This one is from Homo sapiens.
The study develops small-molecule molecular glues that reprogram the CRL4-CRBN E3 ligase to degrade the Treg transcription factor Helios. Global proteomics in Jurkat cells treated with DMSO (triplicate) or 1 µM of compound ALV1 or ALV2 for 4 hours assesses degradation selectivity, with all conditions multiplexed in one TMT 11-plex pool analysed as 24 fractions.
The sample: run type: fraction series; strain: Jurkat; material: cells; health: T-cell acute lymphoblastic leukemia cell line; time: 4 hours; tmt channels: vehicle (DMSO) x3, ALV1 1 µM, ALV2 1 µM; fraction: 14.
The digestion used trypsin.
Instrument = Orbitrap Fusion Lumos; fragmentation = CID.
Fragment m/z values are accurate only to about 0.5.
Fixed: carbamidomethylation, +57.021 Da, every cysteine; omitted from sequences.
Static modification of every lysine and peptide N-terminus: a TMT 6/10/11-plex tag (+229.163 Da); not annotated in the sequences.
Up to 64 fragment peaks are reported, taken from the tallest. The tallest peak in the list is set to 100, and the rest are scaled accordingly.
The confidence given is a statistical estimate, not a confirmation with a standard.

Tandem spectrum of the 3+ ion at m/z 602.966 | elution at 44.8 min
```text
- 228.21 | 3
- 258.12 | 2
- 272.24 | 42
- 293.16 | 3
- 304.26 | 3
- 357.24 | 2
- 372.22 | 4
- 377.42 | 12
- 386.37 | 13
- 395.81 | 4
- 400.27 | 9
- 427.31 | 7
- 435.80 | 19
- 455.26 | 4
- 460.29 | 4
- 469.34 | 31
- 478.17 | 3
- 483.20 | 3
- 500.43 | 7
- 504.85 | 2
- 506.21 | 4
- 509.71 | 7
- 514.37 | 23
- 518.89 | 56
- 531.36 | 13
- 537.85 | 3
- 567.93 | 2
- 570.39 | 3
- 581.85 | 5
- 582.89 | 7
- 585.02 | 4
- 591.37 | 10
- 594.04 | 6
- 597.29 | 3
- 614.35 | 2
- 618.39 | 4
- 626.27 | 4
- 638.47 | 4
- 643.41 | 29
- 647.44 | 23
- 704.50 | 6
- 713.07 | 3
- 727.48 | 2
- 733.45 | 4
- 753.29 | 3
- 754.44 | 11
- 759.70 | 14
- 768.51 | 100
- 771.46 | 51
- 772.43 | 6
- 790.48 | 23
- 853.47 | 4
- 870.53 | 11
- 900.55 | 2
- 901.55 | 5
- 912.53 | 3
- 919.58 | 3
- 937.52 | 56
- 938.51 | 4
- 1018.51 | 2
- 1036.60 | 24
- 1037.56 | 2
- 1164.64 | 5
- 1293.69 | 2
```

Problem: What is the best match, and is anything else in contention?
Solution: DSVSDGFVQENQPR
ID confidence: 0.99
Runners-up: none found

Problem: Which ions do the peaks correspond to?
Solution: 272.24 [y2], 400.27 [y3], 514.37 [y4], 643.41 [y5], 771.46 [y6], 386.37 [y6++], 870.53 [y7], 435.80 [y7++], 537.85 [y9++], 531.36 [b3], 618.39 [b4], 733.45 [b5], 790.48 [b6], 937.52 [b7], 469.34 [b7++], 1036.60 [b8], 518.89 [b8++], 1164.64 [b9], 582.89 [b9++], 1293.69 [b10], 647.44 [b10++], 704.50 [b11++], 768.51 [b12++], 754.44 [y6-NH3], 853.47 [y7-NH3], 460.29 [b7-H2O++], 759.70 [b12-H2O++], 938.51 [b7 iso1], 1037.56 [b8 iso1]

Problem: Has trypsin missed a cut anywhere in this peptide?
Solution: The peptide contains none.

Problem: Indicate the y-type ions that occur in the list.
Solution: y2, y3, y4, y5, y6, y7 and y9.

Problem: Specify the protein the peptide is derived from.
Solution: Serine/threonine-protein kinase Nek4 (NEK4, P51957), residues 376 to 389.